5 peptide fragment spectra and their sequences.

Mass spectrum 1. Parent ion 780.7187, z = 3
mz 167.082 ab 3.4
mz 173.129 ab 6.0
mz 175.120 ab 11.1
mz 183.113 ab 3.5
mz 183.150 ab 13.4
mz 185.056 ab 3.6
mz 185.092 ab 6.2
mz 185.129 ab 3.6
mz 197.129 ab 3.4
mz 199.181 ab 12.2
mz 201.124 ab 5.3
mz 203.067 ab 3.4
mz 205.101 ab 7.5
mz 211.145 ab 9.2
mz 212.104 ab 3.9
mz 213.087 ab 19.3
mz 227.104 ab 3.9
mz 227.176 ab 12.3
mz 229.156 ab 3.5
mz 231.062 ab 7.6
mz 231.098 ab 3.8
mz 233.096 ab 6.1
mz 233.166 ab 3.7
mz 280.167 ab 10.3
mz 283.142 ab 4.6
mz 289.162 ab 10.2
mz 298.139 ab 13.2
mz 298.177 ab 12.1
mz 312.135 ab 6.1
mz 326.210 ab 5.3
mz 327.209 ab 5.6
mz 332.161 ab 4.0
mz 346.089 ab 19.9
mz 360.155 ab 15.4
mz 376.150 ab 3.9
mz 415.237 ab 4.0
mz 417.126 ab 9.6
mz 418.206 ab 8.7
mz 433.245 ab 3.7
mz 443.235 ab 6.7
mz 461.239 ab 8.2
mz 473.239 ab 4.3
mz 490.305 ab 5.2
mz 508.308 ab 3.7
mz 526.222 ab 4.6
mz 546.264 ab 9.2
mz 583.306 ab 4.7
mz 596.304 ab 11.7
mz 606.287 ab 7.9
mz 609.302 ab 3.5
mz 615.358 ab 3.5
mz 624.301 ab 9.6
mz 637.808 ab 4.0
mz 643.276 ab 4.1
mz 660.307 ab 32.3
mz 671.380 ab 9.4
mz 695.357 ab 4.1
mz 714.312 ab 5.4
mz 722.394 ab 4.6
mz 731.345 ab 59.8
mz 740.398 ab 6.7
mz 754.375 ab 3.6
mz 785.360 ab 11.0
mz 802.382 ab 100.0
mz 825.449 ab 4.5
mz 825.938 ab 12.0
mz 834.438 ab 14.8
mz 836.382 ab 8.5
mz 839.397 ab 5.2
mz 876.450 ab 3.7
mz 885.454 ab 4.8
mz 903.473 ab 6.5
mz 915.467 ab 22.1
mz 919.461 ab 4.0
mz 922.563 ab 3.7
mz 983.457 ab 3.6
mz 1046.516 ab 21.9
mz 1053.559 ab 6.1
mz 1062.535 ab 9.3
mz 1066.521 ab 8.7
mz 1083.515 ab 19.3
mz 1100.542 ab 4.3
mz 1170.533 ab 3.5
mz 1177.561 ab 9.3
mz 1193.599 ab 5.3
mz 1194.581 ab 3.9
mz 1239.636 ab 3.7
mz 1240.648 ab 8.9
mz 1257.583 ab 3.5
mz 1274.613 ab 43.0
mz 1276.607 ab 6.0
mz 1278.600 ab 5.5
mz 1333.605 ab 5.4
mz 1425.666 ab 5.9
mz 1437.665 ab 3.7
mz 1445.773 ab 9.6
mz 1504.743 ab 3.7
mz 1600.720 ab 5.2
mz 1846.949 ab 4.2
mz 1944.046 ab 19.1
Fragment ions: 175.120 = y1 +R, 289.162 = y2 +N, 418.206 = y3 +E, 546.264 = y4 +Q, 660.307 = y5 +N, 731.345 = y6 +A, 802.382 = y7 +A, 915.467 = y8 +I, 1062.535 = y9 +F, 1177.561 = y10 +D, 1274.613 = y11 +P, 637.808 = y11++, 1437.665 = y12 +Y, 1600.720 = y13 +Y, 233.096 = b2 +MT, 443.235 = b4 +PL, 740.398 = b7 +PSI, 903.473 = b8 +Y, 1066.521 = b9 +Y, 1278.600 = b11 +PD, 1425.666 = b12 +F, 643.276 = y5-NH3, 714.312 = y6-NH3, 785.360 = y7-NH3, 1257.583 = y11-NH3, 312.135 = b3-H2O, 609.302 = b6-H2O, 722.394 = b7-H2O, 885.454 = b8-H2O, 205.101 = a2, 415.237 = a4, 167.082 = int. PS-H2O, 173.129 = int. SI-CO, 183.113 = int. SI-H2O, 183.150 = int. PL-CO, 185.092 = int. PS, 185.129 = int. IA, 201.124 = int. SI, 211.145 = int. PL, 213.087 = int. PD, 280.167 = int. LPS-H2O, 298.177 = int. LPS, 360.155 = int. PDF, 376.150 = int. YPD, 461.239 = int. PSIY, 473.239 = int. PDFI, 624.301 = int. PSIYY, 671.380 = int. PLPSIY
Assignment: MTPLPSIYYPDFIAANQENR (near certain, 99%)
Monoisotopic mass: 2339.1256 Da
Share of listed intensity explained: 61%
Backbone bonds with an ion: 15 of 19

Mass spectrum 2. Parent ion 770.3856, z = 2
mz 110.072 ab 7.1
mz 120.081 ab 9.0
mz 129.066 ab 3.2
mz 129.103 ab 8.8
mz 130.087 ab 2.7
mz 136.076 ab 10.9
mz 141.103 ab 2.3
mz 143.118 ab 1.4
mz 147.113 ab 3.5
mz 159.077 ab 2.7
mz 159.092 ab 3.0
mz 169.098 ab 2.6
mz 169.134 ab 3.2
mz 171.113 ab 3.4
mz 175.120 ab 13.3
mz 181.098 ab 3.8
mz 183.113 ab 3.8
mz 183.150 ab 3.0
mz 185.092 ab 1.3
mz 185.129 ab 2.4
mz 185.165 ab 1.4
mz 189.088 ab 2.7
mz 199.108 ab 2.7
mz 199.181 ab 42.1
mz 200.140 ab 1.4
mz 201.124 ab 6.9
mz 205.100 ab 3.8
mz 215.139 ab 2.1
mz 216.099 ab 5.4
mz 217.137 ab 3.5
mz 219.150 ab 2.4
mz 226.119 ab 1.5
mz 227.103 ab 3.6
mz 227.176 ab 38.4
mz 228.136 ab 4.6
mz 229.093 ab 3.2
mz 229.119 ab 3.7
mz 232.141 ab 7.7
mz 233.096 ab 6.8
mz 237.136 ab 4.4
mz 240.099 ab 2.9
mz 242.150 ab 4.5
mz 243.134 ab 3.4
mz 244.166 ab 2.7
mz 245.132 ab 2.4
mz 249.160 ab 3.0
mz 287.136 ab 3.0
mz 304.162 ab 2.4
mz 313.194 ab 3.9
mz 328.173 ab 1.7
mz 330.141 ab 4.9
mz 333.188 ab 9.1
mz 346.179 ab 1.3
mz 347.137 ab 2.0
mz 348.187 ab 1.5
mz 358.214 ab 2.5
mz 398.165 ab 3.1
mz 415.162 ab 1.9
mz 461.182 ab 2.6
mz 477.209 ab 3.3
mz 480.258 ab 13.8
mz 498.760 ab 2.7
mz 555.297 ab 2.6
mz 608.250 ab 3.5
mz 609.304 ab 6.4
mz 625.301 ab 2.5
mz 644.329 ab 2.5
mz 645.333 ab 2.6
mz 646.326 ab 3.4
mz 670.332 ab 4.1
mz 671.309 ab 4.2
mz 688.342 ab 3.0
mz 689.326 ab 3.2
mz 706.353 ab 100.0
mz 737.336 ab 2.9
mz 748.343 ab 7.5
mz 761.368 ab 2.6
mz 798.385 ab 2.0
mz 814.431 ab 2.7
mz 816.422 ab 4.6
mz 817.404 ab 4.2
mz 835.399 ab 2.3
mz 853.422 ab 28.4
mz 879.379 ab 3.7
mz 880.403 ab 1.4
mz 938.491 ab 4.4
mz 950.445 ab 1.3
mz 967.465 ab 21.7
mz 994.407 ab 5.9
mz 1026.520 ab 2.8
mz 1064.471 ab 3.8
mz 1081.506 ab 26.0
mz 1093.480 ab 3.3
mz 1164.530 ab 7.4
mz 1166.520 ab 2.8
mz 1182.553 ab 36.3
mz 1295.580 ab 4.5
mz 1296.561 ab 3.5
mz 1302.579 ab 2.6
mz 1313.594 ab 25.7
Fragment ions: 175.120 = y1 +R, 232.141 = y2 +G, 333.188 = y3 +T, 480.258 = y4 +F, 609.304 = y5 +E, 706.353 = y6 +P, 853.422 = y7 +F, 967.465 = y8 +N, 1081.506 = y9 +N, 1182.553 = y10 +T, 1313.594 = y11 +M, 227.176 = b2 +LL, 358.214 = b3 +M, 688.342 = y6-H2O, 689.326 = y6-NH3, 950.445 = y8-NH3, 1295.580 = y11-H2O, 1296.561 = y11-NH3, 555.297 = b5-H2O, 199.181 = a2, 159.077 = int. TG, 199.108 = int. PE-CO, 205.100 = int. MT-CO, 216.099 = int. TN, 217.137 = int. LM-CO, 227.103 = int. PE, 229.093 = int. NN, 233.096 = int. MT, 245.132 = int. LM, 330.141 = int. TNN, 346.179 = int. LMT, 347.137 = int. MTN, 461.182 = int. MTNN, 477.209 = int. TNNF, 120.081 = Imm-F
Assignment: LLMTNNFPEFTGR (near certain, 99%)
Monoisotopic mass: 1538.7551 Da
Share of listed intensity explained: 67%
Backbone bonds with an ion: 11 of 12

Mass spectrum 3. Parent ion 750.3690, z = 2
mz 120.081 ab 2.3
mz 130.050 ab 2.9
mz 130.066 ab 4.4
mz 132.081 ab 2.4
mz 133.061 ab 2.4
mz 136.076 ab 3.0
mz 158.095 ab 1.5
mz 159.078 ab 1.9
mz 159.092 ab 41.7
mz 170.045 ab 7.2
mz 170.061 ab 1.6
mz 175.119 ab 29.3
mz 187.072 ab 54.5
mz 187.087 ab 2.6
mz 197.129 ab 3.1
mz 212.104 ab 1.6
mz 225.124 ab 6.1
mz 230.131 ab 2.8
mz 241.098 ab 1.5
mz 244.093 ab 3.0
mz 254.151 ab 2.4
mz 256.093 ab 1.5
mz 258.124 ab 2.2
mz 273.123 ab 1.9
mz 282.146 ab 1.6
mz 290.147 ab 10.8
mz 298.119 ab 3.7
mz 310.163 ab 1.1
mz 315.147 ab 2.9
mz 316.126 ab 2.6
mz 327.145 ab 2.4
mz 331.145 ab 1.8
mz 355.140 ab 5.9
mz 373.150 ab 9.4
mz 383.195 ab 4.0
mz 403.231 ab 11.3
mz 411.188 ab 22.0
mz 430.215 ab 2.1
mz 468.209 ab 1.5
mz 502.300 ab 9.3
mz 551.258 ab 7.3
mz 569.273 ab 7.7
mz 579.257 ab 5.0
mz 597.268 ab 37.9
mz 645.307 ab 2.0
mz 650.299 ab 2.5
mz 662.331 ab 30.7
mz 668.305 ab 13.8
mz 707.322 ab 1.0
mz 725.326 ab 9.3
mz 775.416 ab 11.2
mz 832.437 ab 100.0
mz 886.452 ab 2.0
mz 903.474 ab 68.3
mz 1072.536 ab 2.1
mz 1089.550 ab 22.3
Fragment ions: 175.119 = y1 +R, 290.147 = y2 +D, 403.231 = y3 +L, 502.300 = y4 +V, 662.331 = y5 +C(cam), 775.416 = y6 +L, 832.437 = y7 +G, 903.474 = y8 +A, 1089.550 = y9 +W, 225.124 = b2 +(pyro)-QL, 282.146 = b3 +G, 411.188 = b4 +E, 597.268 = b5 +W, 668.305 = b6 +A, 725.326 = b7 +G, 158.095 = y1-NH3, 273.123 = y2-NH3, 645.307 = y5-NH3, 886.452 = y8-NH3, 1072.536 = y9-NH3, 579.257 = b5-H2O, 650.299 = b6-H2O, 707.322 = b7-H2O, 197.129 = a2, 254.151 = a3, 383.195 = a4, 569.273 = a5, 159.078 = int. GE-CO, 187.072 = int. GE, 230.131 = int. WA-CO, 258.124 = int. WA, 315.147 = int. WAG, 331.145 = int. GLC(cam), 355.140 = int. GEW-H2O, 373.150 = int. GEW, 430.215 = int. GLC(cam)V, 159.092 = Imm-W
Assignment: (pyro)-QLGEWAGLC(cam)VLDR (near certain, 99%)
Monoisotopic mass: 1498.7238 Da
Share of listed intensity explained: 91%
Backbone bonds with an ion: 11 of 12

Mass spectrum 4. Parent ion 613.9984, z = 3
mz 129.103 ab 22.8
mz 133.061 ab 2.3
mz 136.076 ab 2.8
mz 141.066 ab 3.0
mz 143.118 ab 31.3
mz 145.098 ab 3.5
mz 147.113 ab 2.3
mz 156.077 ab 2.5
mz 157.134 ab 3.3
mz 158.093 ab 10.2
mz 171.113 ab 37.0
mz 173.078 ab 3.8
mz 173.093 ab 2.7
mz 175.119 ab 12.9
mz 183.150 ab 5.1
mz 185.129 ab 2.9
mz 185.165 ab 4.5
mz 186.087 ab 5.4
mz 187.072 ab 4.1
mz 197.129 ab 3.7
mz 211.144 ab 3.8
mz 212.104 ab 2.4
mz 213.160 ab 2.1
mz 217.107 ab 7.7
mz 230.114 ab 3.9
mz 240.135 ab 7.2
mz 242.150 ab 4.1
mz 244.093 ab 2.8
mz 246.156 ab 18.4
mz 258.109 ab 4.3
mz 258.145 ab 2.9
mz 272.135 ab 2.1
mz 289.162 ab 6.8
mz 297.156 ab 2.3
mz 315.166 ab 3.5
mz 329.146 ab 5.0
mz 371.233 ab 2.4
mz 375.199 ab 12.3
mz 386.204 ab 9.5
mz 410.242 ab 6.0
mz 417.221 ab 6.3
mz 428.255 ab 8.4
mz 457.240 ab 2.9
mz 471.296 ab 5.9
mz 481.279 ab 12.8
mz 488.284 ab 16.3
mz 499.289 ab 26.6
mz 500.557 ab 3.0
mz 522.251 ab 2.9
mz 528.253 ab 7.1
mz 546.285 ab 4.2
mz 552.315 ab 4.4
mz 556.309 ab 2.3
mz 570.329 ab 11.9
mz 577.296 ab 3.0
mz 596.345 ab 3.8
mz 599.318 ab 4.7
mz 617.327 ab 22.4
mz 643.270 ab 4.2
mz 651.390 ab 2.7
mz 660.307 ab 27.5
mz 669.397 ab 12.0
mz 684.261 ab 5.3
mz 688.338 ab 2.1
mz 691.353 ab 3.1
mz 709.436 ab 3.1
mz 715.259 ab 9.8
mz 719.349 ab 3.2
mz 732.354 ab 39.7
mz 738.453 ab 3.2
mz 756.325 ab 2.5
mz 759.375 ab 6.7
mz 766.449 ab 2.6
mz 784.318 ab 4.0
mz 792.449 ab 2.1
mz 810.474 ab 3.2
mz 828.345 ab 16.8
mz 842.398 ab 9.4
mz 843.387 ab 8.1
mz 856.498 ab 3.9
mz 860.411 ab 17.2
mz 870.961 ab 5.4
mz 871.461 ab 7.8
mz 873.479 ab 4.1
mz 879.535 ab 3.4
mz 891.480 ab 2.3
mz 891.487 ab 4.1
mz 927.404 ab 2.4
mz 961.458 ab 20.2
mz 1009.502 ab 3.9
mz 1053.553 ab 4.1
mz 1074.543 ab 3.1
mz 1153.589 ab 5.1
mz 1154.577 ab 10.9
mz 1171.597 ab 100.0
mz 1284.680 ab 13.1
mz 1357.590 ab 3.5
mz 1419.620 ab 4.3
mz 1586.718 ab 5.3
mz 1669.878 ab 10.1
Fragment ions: 175.119 = y1 +R, 246.156 = y2 +A, 375.199 = y3 +E, 488.284 = y4 +I, 617.327 = y5 +E, 732.354 = y6 +D, 860.411 = y7 +Q, 961.458 = y8 +T, 1074.543 = y9 +L, 1171.597 = y10 +P, 1284.680 = y11 +L, 1669.878 = y15, 870.961 = y16++ +A, 171.113 = b2 +VA, 242.150 = b3 +A, 556.309 = b6 +GEK, 669.397 = b7 +L, 766.449 = b8 +P, 879.535 = b9 +L, 158.093 = y1-NH3, 599.318 = y5-H2O, 842.398 = y7-H2O, 843.387 = y7-NH3, 1153.589 = y10-H2O, 1154.577 = y10-NH3, 577.296 = y10-H2O++, 651.390 = b7-H2O, 143.118 = a2, 738.453 = a8, 183.150 = int. LP-CO, 187.072 = int. GE, 211.144 = int. LP, 212.104 = int. TQ-H2O, 230.114 = int. TQ, 240.135 = int. EK-H2O, 244.093 = int. QD, 258.109 = int. AGE, 258.145 = int. EK, 297.156 = int. GEK-H2O, 315.166 = int. GEK, 329.146 = int. AAGE, 386.204 = int. AGEK, 871.461 = y16++ M+1
Assignment: VAAGEKLPLTQDEIEAR (near certain, 99%)
Monoisotopic mass: 1838.9738 Da
Share of listed intensity explained: 61%
Backbone bonds with an ion: 14 of 16

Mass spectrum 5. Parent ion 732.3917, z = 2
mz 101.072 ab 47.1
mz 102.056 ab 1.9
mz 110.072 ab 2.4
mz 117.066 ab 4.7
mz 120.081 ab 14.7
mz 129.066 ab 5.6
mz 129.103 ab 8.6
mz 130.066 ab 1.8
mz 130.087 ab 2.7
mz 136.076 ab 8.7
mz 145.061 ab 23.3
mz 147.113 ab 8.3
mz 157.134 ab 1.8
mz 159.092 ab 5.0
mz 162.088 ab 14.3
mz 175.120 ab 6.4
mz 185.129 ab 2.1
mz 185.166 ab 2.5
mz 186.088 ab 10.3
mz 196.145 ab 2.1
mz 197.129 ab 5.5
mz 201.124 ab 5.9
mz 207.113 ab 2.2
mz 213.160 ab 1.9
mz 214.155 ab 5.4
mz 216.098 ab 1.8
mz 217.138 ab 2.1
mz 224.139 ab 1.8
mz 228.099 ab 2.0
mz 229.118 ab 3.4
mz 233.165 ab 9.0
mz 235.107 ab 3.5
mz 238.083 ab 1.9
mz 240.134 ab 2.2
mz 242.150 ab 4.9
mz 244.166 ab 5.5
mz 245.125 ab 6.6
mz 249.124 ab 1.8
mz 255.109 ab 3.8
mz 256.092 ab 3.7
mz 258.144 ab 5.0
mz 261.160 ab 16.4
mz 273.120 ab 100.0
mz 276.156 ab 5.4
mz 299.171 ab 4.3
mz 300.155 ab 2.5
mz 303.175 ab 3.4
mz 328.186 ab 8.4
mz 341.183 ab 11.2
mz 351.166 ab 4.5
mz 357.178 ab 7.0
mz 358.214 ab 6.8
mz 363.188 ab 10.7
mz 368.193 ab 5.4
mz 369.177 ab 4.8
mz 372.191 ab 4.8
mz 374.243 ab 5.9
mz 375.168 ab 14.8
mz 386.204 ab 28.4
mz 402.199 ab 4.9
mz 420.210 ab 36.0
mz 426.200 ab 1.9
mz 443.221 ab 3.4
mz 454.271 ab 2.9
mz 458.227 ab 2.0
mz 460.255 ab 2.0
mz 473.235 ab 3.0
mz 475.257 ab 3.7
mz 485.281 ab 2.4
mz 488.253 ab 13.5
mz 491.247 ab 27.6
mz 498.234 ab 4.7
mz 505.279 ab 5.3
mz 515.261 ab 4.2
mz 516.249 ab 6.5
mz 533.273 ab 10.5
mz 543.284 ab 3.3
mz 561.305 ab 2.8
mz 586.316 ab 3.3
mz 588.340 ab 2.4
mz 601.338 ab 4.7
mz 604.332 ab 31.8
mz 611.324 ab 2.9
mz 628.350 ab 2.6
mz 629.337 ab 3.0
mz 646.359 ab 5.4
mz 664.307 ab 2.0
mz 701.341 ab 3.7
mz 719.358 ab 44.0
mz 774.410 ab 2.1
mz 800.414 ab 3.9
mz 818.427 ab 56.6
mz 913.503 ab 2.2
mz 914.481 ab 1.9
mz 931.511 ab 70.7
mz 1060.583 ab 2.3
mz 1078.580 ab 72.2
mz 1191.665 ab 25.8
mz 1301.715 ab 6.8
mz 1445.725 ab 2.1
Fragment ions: 147.113 = y1 +K, 276.156 = y2 +E, 363.188 = y3 +S, 420.210 = y4 +G, 491.247 = y5 +A, 604.332 = y6 +L, 719.358 = y7 +D, 818.427 = y8 +V, 931.511 = y9 +L, 1078.580 = y10 +F, 1191.665 = y11 +L, 145.061 = b2 +SG, 273.120 = b3 +Q, 386.204 = b4 +L, 533.273 = b5 +F, 646.359 = b6 +L, 129.103 = y1-H2O, 130.087 = y1-NH3, 258.144 = y2-H2O, 402.199 = y4-H2O, 473.235 = y5-H2O, 586.316 = y6-H2O, 701.341 = y7-H2O, 800.414 = y8-H2O, 913.503 = y9-H2O, 914.481 = y9-NH3, 1301.715 = y12-H2O, 255.109 = b3-H2O, 256.092 = b3-NH3, 368.193 = b4-H2O, 369.177 = b4-NH3, 515.261 = b5-H2O, 516.249 = b5-NH3, 628.350 = b6-H2O, 117.066 = a2, 245.125 = a3, 505.279 = a5, 129.066 = int. AG, 157.134 = int. LA-CO, 185.129 = int. LA, 185.166 = int. LV-CO, 186.088 = int. GQ, 201.124 = int. DL-CO, 213.160 = int. LV, 214.155 = int. QL-CO, 216.098 = int. AGS, 229.118 = int. DL, 233.165 = int. LF-CO, 242.150 = int. QL, 261.160 = int. LF, 299.171 = int. GQL, 300.155 = int. DLA, 328.186 = int. LVD, 357.178 = int. DLAG, 374.243 = int. LFL, 475.257 = int. FLVD, 101.072 = Imm-Q, 102.056 = Imm-E, 120.081 = Imm-F
Assignment: SGQLFLVDLAGSEK (near certain, 99%)
Monoisotopic mass: 1462.7668 Da
Share of listed intensity explained: 82%
Backbone bonds with an ion: 12 of 13

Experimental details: Sampled organism(s): Sordaria macrospora. The study establishes TurboID-based proximity labeling (BioID) in the filamentous fungus Sordaria macrospora, using the STRIPAK complex interactor SCI1 as bait. Four biological replicates of a deletion strain complemented with SCI1-TurboID and four of a control strain expressing free TurboID were biotin-boosted, and biotinylated proteins were affinity-enriched and quantified label-free. The sample was digested using trypsin. Instrument for these spectra: Q Exactive HF. Where isotope peaks gave a fragment's charge, it was converted to its singly charged m/z.